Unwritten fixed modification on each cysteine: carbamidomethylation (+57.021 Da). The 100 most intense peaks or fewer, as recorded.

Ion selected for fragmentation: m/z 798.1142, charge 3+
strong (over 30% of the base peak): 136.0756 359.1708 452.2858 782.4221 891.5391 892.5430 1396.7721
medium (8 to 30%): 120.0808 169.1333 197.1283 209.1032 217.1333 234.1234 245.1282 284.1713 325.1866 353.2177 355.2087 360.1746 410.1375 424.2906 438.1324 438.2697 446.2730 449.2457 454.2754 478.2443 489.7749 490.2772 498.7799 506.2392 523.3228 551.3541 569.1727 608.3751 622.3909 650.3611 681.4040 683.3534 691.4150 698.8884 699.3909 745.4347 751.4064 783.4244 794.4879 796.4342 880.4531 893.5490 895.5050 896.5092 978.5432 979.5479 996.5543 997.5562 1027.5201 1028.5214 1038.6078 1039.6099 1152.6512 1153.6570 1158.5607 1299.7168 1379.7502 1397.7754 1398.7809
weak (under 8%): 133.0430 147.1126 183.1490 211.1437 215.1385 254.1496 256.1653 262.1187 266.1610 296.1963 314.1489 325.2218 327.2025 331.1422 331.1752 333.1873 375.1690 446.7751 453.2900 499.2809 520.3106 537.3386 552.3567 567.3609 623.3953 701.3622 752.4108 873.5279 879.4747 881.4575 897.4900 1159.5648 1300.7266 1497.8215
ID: VPVGVVACITPFNFPLNLVAHK, more likely than not; alternatively PVVGVVACITPFNFPLNLVAHK, less likely
Measured neutral mass: 2391.321 Da
Peak identities, taking the likeliest candidate: 147.1126 (y1 +K), 284.1713 (y2 +H), 355.2087 (y3 +A), 454.2754 (y4 +V), 567.3609 (y5 +L), 681.4040 (y6 +N), 794.4879 (y7 +L), 891.5391 (y8 +P), 446.2730 (y8^2), 1038.6078 (y9 +F), 1152.6512 (y10 +N), 1299.7168 (y11 +F), 650.3611 (y11^2), 1396.7721 (y12 +P), 698.8884 (y12^2), 1497.8215 (y13 +T), 197.1283 (b2 +VP), 296.1963 (b3 +V), 353.2177 (b4 +G), 452.2858 (b5 +V), 551.3541 (b6 +V), 622.3909 (b7 +A), 782.4221 (b8 +C), 895.5050 (b9 +I), 996.5543 (b10 +T), 266.1610 (y2-H2O), 1379.7502 (y12-NH3), 978.5432 (b10-H2O), 169.1333 (a2), 325.2218 (a4), 424.2906 (a5), 183.1490 (int. PL-CO), 209.1032 (int. AH), 211.1437 (int. PL), 215.1385 (int. IT), 217.1333 (int. PF-CO), 234.1234 (int. FN-CO), 245.1282 (int. PF), 254.1496 (int. PVG), 256.1653 (int. VGV), 262.1187 (int. FN), 325.1866 (int. PLN), 327.2025 (int. NLV), 331.1422 (int. VAC), 359.1708 (int. PFN), 375.1690 (int. CIT), 438.2697 (int. PLNL), 506.2392 (int. PFNF), 523.3228 (int. PVGVVA), 537.3386 (int. PLNLV), 608.3751 (int. PLNLVA), 120.0808 (immonium F), 133.0430 (immonium C(cam)), 360.1746 (int. PFN M+1), 446.7751 (y8^2 M+1), 453.2900 (b5 M+1), 552.3567 (b6 M+1), 623.3953 (b7 M+1), 699.3909 (y12^2 M+1), 783.4244 (b8 M+1), 892.5430 (y8 M+1), 893.5490 (y8 M+2), 896.5092 (b9 M+1), 979.5479 (b10-H2O M+1), 997.5562 (b10 M+1), 1039.6099 (y9 M+1), 1153.6570 (y10 M+1), 1300.7266 (y11 M+1), 1397.7754 (y12 M+1), 1398.7809 (y12 M+2)

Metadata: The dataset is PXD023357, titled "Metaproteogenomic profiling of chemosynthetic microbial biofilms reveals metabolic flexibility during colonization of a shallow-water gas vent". The proteins had been digested by trypsin.